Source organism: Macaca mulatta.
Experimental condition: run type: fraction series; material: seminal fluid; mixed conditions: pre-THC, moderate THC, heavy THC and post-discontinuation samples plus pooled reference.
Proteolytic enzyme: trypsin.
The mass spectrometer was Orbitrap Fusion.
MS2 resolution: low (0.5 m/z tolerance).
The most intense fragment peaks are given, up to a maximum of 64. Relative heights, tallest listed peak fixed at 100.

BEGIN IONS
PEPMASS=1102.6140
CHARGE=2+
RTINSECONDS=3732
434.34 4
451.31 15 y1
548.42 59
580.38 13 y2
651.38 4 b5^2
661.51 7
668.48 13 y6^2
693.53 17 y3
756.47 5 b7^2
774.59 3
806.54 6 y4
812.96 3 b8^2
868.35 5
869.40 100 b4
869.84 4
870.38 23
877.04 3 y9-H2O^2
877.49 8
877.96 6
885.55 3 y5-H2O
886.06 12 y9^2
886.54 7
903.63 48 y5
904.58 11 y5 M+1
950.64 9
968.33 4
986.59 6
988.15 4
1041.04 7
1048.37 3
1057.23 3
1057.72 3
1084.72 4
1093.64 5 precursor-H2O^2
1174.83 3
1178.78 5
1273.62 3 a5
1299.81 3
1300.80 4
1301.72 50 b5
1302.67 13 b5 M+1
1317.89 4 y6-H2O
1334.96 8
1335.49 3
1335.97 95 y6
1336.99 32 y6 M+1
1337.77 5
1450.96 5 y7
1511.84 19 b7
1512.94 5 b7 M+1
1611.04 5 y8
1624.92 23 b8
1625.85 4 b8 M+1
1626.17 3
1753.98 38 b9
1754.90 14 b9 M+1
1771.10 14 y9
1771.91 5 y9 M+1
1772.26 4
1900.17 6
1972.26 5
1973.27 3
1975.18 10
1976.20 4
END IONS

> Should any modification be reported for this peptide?
Yes, the peptide carries a TMTpro tag on the N-terminus, carbamidomethylation on C2, carbamidomethylation on C3, a TMTpro tag on K5 and a TMTpro tag on K10.

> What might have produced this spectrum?
[TMTpro]-EC[Carbamidomethyl]C[Carbamidomethyl]DK[TMTpro]PLLEK[TMTpro] (confidence 0.99)

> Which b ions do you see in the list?
b4, b5, b7, b8 and b9.